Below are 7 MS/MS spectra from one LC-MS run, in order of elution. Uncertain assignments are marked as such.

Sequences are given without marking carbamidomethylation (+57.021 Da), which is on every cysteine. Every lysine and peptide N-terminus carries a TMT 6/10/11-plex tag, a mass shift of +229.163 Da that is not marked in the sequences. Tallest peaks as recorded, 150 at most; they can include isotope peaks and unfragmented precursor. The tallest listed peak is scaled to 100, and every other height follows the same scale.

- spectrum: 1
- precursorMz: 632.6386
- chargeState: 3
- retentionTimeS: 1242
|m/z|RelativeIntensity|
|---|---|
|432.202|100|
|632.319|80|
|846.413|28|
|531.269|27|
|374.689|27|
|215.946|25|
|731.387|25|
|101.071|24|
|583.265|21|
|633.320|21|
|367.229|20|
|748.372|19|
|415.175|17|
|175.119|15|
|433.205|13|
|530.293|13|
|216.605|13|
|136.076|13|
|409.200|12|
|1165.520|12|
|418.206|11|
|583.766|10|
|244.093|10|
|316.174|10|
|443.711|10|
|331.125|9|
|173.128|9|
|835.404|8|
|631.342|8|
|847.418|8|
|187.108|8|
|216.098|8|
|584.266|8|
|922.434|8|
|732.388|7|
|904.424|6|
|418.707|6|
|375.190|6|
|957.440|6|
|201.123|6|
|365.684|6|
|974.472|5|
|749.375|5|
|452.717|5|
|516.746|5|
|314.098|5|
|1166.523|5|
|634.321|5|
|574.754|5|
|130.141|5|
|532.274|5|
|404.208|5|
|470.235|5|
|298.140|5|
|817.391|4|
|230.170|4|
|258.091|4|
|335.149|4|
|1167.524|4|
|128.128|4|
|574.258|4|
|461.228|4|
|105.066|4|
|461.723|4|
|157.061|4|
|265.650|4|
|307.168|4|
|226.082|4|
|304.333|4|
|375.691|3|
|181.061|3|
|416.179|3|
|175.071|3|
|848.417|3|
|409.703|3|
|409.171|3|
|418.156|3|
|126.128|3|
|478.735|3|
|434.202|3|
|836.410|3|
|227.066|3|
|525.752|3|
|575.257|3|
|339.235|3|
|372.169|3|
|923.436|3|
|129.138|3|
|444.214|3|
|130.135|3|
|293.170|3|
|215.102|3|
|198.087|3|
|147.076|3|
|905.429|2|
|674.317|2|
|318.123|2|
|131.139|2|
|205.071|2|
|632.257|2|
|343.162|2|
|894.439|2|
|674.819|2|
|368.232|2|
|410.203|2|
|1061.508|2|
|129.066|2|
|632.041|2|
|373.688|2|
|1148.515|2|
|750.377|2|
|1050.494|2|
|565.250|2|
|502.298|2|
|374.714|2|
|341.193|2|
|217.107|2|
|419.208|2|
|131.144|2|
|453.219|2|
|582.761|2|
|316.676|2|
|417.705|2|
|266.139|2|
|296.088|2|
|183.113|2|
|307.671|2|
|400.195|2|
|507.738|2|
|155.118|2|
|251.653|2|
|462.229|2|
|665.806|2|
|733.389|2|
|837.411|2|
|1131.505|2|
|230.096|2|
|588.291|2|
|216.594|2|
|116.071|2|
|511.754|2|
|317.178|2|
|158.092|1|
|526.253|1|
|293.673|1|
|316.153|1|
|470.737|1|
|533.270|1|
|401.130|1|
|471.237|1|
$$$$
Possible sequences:
* HYTN(deam)SSQDVTVPCR selected as M+2 (more likely than not)
* HYTNSSQDVTVPCR selected as M+3 (less likely)
Fragment matches (best match): 101.071 [imm(Q)] | 126.128 [reporter ion] | 128.128 [reporter ion] | 129.138 [reporter ion] | 130.135 [reporter ion] | 130.141 [reporter ion] | 131.139 [reporter ion] | 131.144 [reporter ion] | 136.076 [imm(Y)] | 147.076 [int. SS-CO] | 157.061 [int. SS-H2O] | 158.092 [y1-NH3] | 173.128 [int. VT-CO] | 175.071 [int. SS] | 175.119 [y1] | 183.113 [int. VT-H2O] | 187.108 [int. DV-CO] | 198.087 [int. SQ-H2O] | 201.123 [int. VT] | 215.102 [int. DV] | 216.098 [int. SQ] | 216.605 [y3^2] | 217.107 [y3^2 M+1] | 230.096 [int. PC-CO] | 230.170 [tag ion] | 244.093 [int. QD] | 258.091 [int. PC] | 265.650 [b2^2] | 266.139 [y4^2] | 307.168 [b3-H2O^2] | 307.671 [b3-H2O^2 M+1] | 316.174 [b3^2] | 316.676 [b3^2 M+1] | 317.178 [b3^2 M+2] | 318.123 [y2-NH3] | 331.125 [int. SQD] | 335.149 [y2] | 339.235 [a1] | 343.162 [int. QDV] | 367.229 [b1] | 368.232 [b1 M+1] | 373.688 [b4^2] | 415.175 [y3-NH3] | 416.179 [y3-NH3 M+1] | 418.156 [int. N(deam)SSQ] | 432.202 [y3] | 433.205 [y3 M+1] | 478.735 [y8-H2O^2] | 502.298 [a2] | 530.293 [b2] | 531.269 [y4] | 532.274 [y4 M+1] | 731.387 [y6] | 732.388 [y6 M+1] | 733.389 [y6 M+2] | 846.413 [y7] | 847.418 [y7 M+1] | 848.417 [y7 M+2] | 957.440 [y8-NH3] | 974.472 [y8] | 1061.508 [y9] | 1131.505 [y10-NH3]

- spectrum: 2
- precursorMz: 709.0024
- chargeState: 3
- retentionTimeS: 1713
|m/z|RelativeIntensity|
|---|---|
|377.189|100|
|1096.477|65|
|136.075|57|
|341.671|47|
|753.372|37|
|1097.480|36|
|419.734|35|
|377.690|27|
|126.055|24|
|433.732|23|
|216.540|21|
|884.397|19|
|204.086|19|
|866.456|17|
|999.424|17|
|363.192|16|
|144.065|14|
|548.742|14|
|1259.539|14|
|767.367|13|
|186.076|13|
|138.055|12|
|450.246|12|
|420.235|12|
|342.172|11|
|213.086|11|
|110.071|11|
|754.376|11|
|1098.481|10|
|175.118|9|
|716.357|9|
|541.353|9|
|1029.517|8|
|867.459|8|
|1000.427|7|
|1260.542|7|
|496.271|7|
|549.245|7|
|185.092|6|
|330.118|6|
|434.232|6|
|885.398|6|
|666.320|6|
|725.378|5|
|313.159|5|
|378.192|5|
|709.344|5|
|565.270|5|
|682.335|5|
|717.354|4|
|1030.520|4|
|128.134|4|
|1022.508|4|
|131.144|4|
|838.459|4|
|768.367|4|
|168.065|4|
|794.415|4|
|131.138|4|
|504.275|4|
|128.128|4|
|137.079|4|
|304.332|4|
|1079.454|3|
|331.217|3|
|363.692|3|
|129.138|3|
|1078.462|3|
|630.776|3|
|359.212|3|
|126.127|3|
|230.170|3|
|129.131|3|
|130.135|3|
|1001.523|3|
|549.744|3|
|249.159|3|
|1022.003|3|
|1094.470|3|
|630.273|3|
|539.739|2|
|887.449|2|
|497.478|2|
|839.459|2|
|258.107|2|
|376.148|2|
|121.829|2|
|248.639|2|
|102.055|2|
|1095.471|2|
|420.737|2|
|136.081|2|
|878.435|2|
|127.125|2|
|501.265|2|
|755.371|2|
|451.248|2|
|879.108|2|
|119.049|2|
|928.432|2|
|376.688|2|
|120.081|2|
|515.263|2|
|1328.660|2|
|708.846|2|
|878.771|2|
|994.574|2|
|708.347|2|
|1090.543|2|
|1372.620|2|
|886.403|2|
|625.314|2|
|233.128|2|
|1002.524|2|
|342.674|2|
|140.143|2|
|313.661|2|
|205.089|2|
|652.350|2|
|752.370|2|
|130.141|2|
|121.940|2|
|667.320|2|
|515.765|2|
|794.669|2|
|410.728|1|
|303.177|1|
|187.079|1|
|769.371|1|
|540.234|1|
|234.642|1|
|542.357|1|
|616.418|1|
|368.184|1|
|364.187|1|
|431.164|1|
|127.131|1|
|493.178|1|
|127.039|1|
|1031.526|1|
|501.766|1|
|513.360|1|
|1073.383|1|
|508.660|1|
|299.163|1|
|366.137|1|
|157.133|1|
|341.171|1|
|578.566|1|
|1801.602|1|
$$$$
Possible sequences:
* EHEGAIYPDN(deam)TTDFQR selected as M+2 (highly likely)
Fragment matches: 102.055 [imm(E)] | 110.071 [imm(H)] | 120.081 [imm(F)] | 126.127 [reporter ion] | 127.125 [reporter ion] | 127.131 [reporter ion] | 128.128 [reporter ion] | 128.134 [reporter ion] | 129.131 [reporter ion] | 129.138 [reporter ion] | 130.135 [reporter ion] | 130.141 [reporter ion] | 131.138 [reporter ion] | 131.144 [reporter ion] | 136.075 [imm(Y)] | 137.079 [imm(Y) M+1] | 175.118 [y1] | 185.092 [int. PD-CO] | 213.086 [int. PD] | 230.170 [tag ion] | 248.639 [b2^2] | 258.107 [int. EGA] | 303.177 [y2] | 313.159 [b3^2] | 313.661 [b3^2 M+1] | 331.217 [a1] | 341.671 [b4^2] | 342.172 [b4^2 M+1] | 342.674 [b4^2 M+2] | 359.212 [b1] | 368.184 [b5-H2O^2] | 376.148 [int. YPD] | 377.189 [b5^2] | 377.690 [b5^2 M+1] | 378.192 [b5^2 M+2] | 433.732 [b6^2] | 434.232 [b6^2 M+1] | 450.246 [y3] | 451.248 [y3 M+1] | 496.271 [b2] | 515.263 [b7^2] | 515.765 [b7^2 M+1] | 565.270 [y4] | 625.314 [b3] | 666.320 [y5] | 667.320 [y5 M+1] | 682.335 [b4] | 725.378 [a5] | 753.372 [b5] | 754.376 [b5 M+1] | 767.367 [y6] | 768.367 [y6 M+1] | 769.371 [y6 M+2] | 838.459 [a6] | 839.459 [a6 M+1] | 866.456 [b6] | 867.459 [b6 M+1] | 1001.523 [a7] | 1002.524 [a7 M+1] | 1029.517 [b7] | 1030.520 [b7 M+1] | 1031.526 [b7 M+2] | 1094.470 [y9] | 1095.471 [y9 M+1] | 1096.477 [y9 M+2] | 1097.480 [y9 M+3]

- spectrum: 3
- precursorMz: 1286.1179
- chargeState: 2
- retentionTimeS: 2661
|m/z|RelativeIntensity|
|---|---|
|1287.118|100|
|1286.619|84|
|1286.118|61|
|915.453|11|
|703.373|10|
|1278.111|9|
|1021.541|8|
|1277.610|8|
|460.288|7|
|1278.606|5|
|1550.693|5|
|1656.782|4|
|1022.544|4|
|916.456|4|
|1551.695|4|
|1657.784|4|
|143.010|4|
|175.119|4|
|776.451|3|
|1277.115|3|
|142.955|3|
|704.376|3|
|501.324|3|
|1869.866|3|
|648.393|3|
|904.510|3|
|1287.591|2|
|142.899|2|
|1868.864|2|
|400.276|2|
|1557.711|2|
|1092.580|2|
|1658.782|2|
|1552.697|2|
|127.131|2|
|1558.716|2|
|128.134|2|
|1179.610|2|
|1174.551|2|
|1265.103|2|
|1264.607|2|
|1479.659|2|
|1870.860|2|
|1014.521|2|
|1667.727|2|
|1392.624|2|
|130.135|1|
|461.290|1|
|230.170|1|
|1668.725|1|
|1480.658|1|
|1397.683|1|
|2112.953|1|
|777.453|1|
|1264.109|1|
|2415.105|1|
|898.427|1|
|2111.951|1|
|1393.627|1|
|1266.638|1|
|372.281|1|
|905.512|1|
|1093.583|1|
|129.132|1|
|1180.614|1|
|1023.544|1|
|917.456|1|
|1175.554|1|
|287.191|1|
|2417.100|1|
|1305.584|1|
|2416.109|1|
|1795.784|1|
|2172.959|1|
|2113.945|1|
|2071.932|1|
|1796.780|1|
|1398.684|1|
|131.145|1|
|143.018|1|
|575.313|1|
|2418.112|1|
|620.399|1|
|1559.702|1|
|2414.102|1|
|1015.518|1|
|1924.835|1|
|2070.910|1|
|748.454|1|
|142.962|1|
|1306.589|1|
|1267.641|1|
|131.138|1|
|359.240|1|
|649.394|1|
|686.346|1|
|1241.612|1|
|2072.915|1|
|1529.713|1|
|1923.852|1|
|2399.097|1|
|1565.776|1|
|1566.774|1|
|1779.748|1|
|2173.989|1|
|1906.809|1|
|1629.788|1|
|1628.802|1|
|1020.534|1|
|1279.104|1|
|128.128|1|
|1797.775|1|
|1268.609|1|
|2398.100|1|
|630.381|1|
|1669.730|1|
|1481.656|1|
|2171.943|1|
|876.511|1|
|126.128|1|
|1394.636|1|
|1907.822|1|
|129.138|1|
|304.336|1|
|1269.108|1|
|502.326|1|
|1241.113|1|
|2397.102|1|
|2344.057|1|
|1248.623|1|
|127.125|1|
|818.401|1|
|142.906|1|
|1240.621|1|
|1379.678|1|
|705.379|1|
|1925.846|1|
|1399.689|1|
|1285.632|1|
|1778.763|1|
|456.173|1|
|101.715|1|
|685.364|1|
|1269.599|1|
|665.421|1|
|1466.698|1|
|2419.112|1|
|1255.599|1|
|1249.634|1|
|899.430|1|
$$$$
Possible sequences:
* GLTFQQN(deam)ASSMCVPDQDTAIR selected as M+2 (more likely than not)
* GLTFQQNASSMCVPDQDTAIR selected as M+3 (less likely)
Fragment matches (best match): 126.128 [reporter ion] | 127.125 [reporter ion] | 127.131 [reporter ion] | 128.128 [reporter ion] | 128.134 [reporter ion] | 129.132 [reporter ion] | 129.138 [reporter ion] | 130.135 [reporter ion] | 131.138 [reporter ion] | 131.145 [reporter ion] | 175.119 [y1] | 230.170 [tag ion] | 287.191 [b1] | 359.240 [y3] | 372.281 [a2] | 400.276 [b2] | 456.173 [int. PDQD] | 460.288 [y4] | 461.290 [y4 M+1] | 501.324 [b3] | 502.326 [b3 M+1] | 575.313 [y5] | 620.399 [a4] | 630.381 [b4-H2O] | 648.393 [b4] | 649.394 [b4 M+1] | 685.364 [y6-H2O] | 686.346 [y6-NH3] | 703.373 [y6] | 704.376 [y6 M+1] | 705.379 [y6 M+2] | 748.454 [a5] | 776.451 [b5] | 777.453 [b5 M+1] | 818.401 [y7] | 876.511 [a6] | 898.427 [y8-NH3] | 899.430 [y8-NH3 M+1] | 904.510 [b6] | 905.512 [b6 M+1] | 915.453 [y8] | 916.456 [y8 M+1] | 917.456 [y8 M+2] | 1014.521 [y9] | 1015.518 [y9 M+1] | 1174.551 [y10] | 1175.554 [y10 M+1] | 1305.584 [y11] | 1306.589 [y11 M+1] | 1392.624 [y12] | 1393.627 [y12 M+1] | 1394.636 [y12 M+2] | 1479.659 [y13] | 1480.658 [y13 M+1] | 1481.656 [y13 M+2] | 1550.693 [y14] | 1551.695 [y14 M+1] | 1552.697 [y14 M+2]

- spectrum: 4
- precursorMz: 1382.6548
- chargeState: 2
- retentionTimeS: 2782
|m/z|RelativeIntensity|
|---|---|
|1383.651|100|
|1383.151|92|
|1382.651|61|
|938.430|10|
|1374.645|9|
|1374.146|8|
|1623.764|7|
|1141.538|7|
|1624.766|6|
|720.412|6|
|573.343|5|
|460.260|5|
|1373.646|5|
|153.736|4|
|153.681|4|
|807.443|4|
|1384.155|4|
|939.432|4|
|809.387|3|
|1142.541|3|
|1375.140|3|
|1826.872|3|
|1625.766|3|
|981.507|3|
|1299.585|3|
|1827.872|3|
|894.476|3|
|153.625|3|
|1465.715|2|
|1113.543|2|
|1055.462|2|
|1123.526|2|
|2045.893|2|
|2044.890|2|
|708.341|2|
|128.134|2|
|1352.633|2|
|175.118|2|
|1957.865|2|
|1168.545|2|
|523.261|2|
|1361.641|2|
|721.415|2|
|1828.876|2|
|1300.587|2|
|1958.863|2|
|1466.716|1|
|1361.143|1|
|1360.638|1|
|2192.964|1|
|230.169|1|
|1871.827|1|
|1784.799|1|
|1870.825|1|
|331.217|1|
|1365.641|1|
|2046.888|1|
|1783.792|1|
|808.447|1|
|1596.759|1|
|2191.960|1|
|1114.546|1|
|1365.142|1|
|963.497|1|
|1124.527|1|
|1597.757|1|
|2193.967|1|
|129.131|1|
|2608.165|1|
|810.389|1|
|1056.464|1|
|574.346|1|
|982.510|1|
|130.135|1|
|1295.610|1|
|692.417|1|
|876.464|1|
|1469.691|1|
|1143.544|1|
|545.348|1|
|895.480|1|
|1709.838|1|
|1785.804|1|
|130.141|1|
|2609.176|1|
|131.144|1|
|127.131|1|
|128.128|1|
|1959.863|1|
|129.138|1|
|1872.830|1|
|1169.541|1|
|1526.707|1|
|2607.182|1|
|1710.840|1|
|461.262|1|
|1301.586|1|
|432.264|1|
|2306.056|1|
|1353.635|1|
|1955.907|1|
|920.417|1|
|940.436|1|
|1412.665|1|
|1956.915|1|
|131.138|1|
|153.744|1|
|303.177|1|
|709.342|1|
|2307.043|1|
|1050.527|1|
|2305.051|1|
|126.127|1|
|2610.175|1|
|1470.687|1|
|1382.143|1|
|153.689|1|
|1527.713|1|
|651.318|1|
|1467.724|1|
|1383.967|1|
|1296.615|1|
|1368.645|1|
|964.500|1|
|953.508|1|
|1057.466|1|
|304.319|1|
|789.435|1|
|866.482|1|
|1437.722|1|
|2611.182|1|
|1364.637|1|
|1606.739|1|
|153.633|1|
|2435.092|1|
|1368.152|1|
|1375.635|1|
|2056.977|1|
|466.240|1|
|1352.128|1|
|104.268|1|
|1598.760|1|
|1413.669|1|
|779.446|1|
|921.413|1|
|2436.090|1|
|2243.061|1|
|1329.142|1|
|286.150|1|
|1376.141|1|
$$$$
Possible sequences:
* TELFSSSCPGGIMLN(deam)ETGQGYQR selected as M+2 (highly likely)
* TELFSSSCPGGIMLNETGQGYQR selected as M+3 (less likely)
Fragment matches (best match): 126.127 [reporter ion] | 127.131 [reporter ion] | 128.128 [reporter ion] | 128.134 [reporter ion] | 129.131 [reporter ion] | 129.138 [reporter ion] | 130.135 [reporter ion] | 130.141 [reporter ion] | 131.138 [reporter ion] | 131.144 [reporter ion] | 175.118 [y1] | 230.169 [tag ion] | 286.150 [y2-NH3] | 303.177 [y2] | 331.217 [b1] | 432.264 [a2] | 460.260 [b2] | 461.262 [b2 M+1] | 466.240 [y3] | 523.261 [y4] | 545.348 [a3] | 573.343 [b3] | 574.346 [b3 M+1] | 651.318 [y5] | 692.417 [a4] | 708.341 [y6] | 709.342 [y6 M+1] | 720.412 [b4] | 721.415 [b4 M+1] | 779.446 [a5] | 789.435 [b5-H2O] | 807.443 [b5] | 808.447 [b5 M+1] | 809.387 [y7] | 810.389 [y7 M+1] | 866.482 [a6] | 876.464 [b6-H2O] | 894.476 [b6] | 895.480 [b6 M+1] | 920.417 [y8-H2O] | 921.413 [y8-H2O M+1] | 938.430 [y8] | 939.432 [y8 M+1] | 940.436 [y8 M+2] | 953.508 [a7] | 963.497 [b7-H2O] | 964.500 [b7-H2O M+1] | 981.507 [b7] | 982.510 [b7 M+1] | 1113.543 [a8] | 1114.546 [a8 M+1] | 1123.526 [b8-H2O] | 1124.527 [b8-H2O M+1] | 1141.538 [b8] | 1142.541 [b8 M+1] | 1143.544 [b8 M+2] | 1295.610 [b10] | 1296.615 [b10 M+1] | 1352.633 [b11] | 1353.635 [b11 M+1] | 1437.722 [a12] | 1465.715 [b12] | 1466.716 [b12 M+1] | 1467.724 [b12 M+2] | 1596.759 [b13] | 1597.757 [b13 M+1] | 1598.760 [b13 M+2] | 1709.838 [b14] | 1710.840 [b14 M+1]

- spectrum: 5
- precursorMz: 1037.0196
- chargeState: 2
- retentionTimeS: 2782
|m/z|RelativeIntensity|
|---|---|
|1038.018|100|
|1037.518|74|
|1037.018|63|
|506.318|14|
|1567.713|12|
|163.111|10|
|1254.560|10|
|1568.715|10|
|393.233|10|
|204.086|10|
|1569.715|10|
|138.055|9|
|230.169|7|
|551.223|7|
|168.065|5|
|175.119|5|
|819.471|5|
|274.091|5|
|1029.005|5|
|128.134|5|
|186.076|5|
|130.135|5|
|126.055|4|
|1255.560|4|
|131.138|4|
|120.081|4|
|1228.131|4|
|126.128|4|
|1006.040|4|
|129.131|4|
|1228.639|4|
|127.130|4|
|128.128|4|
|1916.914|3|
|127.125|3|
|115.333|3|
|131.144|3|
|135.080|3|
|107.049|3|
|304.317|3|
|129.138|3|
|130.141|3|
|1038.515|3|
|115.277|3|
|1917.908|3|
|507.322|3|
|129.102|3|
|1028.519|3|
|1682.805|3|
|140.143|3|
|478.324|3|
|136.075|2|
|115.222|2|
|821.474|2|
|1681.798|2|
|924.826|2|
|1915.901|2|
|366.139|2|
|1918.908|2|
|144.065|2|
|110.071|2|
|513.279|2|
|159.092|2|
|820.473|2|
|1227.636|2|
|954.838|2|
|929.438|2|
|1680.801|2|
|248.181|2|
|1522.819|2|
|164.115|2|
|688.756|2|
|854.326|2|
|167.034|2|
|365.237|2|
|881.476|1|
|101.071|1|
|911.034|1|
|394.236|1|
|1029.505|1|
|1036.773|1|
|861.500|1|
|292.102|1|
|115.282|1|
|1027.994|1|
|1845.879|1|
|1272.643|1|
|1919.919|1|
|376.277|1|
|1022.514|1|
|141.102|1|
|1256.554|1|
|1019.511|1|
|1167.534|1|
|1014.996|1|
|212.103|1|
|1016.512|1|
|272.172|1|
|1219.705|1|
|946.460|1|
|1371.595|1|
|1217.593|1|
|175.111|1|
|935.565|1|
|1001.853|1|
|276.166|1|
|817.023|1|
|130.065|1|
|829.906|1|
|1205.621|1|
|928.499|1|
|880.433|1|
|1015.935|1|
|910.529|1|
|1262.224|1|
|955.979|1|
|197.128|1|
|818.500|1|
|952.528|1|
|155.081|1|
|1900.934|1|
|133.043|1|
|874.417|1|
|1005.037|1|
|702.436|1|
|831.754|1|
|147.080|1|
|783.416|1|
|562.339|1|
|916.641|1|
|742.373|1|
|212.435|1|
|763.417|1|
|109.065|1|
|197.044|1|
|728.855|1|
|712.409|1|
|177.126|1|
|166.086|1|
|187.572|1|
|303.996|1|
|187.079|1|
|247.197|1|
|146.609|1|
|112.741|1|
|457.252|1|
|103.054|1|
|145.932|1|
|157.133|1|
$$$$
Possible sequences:
* YLPVN(deam)SSLLTSDCSER selected as M+2 (about even)
* YLPVNSSLLTSDCSER selected as M+3 (less likely)
Fragment matches (best match): 126.128 [reporter ion] | 127.125 [reporter ion] | 127.130 [reporter ion] | 128.128 [reporter ion] | 128.134 [reporter ion] | 129.131 [reporter ion] | 129.138 [reporter ion] | 130.135 [reporter ion] | 130.141 [reporter ion] | 131.138 [reporter ion] | 131.144 [reporter ion] | 133.043 [imm(C(cam))] | 136.075 [imm(Y)] | 175.119 [y1] | 230.169 [tag ion] | 365.237 [a1] | 393.233 [b1] | 394.236 [b1 M+1] | 478.324 [a2] | 506.318 [b2] | 507.322 [b2 M+1] | 551.223 [y4] | 702.436 [b4] | 854.326 [y7] | 1167.534 [y10] | 1254.560 [y11] | 1255.560 [y11 M+1] | 1256.554 [y11 M+2]

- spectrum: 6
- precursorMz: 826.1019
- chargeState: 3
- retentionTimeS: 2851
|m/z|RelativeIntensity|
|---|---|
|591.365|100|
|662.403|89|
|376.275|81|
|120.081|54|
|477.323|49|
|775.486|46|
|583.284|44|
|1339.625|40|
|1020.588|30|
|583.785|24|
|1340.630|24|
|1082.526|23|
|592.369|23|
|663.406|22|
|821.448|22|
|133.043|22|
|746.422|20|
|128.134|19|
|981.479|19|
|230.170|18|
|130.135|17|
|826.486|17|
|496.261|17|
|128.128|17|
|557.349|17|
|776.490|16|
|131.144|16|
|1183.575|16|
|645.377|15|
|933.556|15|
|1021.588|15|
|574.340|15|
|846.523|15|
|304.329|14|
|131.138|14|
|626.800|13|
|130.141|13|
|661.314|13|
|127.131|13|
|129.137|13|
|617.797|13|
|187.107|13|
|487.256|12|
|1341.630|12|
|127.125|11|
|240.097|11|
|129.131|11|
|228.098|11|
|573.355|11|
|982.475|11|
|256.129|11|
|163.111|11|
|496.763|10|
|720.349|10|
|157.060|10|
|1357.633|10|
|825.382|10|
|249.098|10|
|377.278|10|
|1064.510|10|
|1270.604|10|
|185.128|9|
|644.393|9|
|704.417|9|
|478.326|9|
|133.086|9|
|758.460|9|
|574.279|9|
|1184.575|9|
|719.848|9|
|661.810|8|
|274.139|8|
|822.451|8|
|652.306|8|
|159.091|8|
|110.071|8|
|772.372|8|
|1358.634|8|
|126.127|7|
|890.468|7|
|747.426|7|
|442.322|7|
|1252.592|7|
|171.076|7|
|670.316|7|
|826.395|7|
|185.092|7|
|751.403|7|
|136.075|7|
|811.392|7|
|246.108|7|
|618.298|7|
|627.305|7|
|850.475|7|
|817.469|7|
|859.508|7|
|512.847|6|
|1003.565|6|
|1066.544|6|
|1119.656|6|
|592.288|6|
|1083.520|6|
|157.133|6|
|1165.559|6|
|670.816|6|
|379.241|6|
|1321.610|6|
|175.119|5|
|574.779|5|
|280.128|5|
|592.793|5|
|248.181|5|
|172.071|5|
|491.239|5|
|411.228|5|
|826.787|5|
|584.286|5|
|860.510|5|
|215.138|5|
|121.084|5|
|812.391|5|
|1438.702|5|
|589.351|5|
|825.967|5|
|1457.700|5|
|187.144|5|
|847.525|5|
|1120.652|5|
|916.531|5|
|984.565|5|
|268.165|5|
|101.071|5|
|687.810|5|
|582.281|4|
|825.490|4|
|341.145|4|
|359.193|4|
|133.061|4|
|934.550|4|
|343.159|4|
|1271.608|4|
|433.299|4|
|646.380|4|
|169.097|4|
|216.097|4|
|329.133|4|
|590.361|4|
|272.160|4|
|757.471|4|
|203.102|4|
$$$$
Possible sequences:
* VIDFNCTTSSVSSALANTK selected as M+3 (about even)
* VIDFN(deam)CTTSSVSSALANTK selected as M+2 (about even)
Fragment matches (best match): 120.081 [imm(F)] | 121.084 [imm(F) M+1] | 126.127 [reporter ion] | 127.125 [reporter ion] | 127.131 [reporter ion] | 128.128 [reporter ion] | 128.134 [reporter ion] | 129.131 [reporter ion] | 129.137 [reporter ion] | 130.135 [reporter ion] | 130.141 [reporter ion] | 131.138 [reporter ion] | 131.144 [reporter ion] | 133.043 [imm(C(cam))] | 157.133 [int. AL-CO] | 169.097 [int. SV-H2O] | 185.092 [int. TT-H2O] | 185.128 [int. AL] | 187.107 [int. SV] | 203.102 [int. TT] | 216.097 [int. NT] | 228.098 [int. SSA-H2O] | 230.170 [tag ion] | 246.108 [int. SSA] | 256.129 [int. SSV-H2O] | 272.160 [int. SAL] | 274.139 [int. SSV] | 359.193 [int. SSAL] | 376.275 [y1] | 377.278 [y1 M+1] | 379.241 [y5-H2O^2] | 442.322 [b2] | 477.323 [y2] | 478.326 [y2 M+1] | 557.349 [b3] | 573.355 [y3-H2O] | 574.340 [y3-NH3] | 591.365 [y3] | 592.369 [y3 M+1] | 644.393 [y4-H2O] | 645.377 [y4-NH3] | 646.380 [y4-NH3 M+1] | 662.403 [y4] | 663.406 [y4 M+1] | 704.417 [b4] | 757.471 [y5-H2O] | 758.460 [y5-NH3] | 775.486 [y5] | 776.490 [y5 M+1] | 846.523 [y6] | 847.525 [y6 M+1] | 916.531 [y7-NH3] | 933.556 [y7] | 1003.565 [y8-NH3] | 1020.588 [y8] | 1021.588 [y8 M+1] | 1119.656 [y9] | 1120.652 [y9 M+1]

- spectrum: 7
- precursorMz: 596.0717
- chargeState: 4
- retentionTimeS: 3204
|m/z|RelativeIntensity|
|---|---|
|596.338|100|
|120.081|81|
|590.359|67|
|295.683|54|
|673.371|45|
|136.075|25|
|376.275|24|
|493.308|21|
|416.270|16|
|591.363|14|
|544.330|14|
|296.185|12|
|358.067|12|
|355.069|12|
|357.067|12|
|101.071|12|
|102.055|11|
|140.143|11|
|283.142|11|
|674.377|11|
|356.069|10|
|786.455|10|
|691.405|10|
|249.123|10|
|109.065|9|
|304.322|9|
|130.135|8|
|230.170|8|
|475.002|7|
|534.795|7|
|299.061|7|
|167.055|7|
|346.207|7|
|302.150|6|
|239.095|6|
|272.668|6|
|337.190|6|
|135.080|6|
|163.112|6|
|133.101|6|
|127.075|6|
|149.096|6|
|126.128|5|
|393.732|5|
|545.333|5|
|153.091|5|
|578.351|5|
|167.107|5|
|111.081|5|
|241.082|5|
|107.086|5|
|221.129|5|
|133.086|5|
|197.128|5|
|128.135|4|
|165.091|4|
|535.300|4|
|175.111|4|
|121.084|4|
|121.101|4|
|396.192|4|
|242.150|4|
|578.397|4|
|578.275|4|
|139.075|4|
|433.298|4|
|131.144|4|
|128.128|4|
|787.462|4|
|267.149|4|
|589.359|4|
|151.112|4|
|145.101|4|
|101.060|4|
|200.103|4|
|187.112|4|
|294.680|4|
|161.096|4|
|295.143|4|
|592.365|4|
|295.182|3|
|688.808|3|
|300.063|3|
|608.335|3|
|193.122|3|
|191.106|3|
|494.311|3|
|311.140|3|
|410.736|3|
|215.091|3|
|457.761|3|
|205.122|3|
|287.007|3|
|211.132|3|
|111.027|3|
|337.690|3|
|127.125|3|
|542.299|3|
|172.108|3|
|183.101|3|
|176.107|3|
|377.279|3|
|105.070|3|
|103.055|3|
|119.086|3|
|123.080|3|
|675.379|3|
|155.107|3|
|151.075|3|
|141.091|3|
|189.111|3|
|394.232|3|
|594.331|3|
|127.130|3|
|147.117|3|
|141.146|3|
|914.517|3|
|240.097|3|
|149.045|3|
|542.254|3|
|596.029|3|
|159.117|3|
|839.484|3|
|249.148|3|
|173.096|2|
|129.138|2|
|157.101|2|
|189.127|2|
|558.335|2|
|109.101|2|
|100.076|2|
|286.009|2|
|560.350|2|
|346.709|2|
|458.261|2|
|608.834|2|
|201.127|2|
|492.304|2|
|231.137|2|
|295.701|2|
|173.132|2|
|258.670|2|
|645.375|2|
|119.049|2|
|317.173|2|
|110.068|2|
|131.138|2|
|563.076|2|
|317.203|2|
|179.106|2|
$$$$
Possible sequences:
* SVQEIQATFFYFTPN(deam)K selected as M+2 (about even)
Fragment matches: 101.071 [imm(Q)] | 102.055 [imm(E)] | 120.081 [imm(F)] | 121.084 [imm(F) M+1] | 126.128 [reporter ion] | 127.125 [reporter ion] | 127.130 [reporter ion] | 128.128 [reporter ion] | 128.135 [reporter ion] | 129.138 [reporter ion] | 130.135 [reporter ion] | 131.138 [reporter ion] | 131.144 [reporter ion] | 136.075 [imm(Y)] | 230.170 [tag ion] | 294.680 [y3^2] | 295.182 [y3^2 M+1] | 295.683 [y3^2 M+2] | 296.185 [y3^2 M+3] | 317.203 [b1] | 376.275 [y1] | 377.279 [y1 M+1] | 396.192 [int. TFF] | 416.270 [b2] | 544.330 [b3] | 545.333 [b3 M+1] | 645.375 [a4] | 673.371 [b4] | 674.377 [b4 M+1] | 675.379 [b4 M+2] | 786.455 [b5] | 787.462 [b5 M+1] | 914.517 [b6]

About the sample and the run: The sample was taken from Homo sapiens. Sample details: material: blood plasma; extract: HILIC-enriched N-glycopeptides, deglycosylated with PNGase F; mixed groups: stage I lung adenocarcinoma and healthy controls. The protease used was trypsin. Recorded with HCD fragmentation (instrument: Q Exactive HF).